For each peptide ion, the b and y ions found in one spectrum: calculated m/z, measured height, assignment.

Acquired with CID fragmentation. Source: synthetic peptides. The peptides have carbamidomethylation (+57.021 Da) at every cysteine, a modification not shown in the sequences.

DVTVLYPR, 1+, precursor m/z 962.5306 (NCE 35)
847.504 100 "y7"
528.303 5 "b5"
647.388 5 "y5"
415.219 3 "b4"
548.319 3 "y4"
748.435 3 "y6"
435.235 2 "y3"
691.366 2 "b6"

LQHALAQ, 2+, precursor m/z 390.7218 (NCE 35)
634.367 100 "b6"
563.330 61 "b5"
147.076 47 "y1"
218.114 44 "y2"
450.246 11 "b4"
379.209 8 "b3"
539.294 7 "y5"
331.198 5 "y3"
317.687 4 "b6++"
242.150 3 "b2"
402.235 3 "y4"
667.352 2 "y6"
225.627 1 "b4++"

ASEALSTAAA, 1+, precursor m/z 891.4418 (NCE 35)
802.394 100 "b9"
731.357 79 "b8"
660.320 8 "b7"
472.240 6 "b5"
559.272 6 "b6"
533.293 3 "y6"
420.209 2 "y5"
604.330 2 "y7"
733.373 2 "y8"
820.405 2 "y9"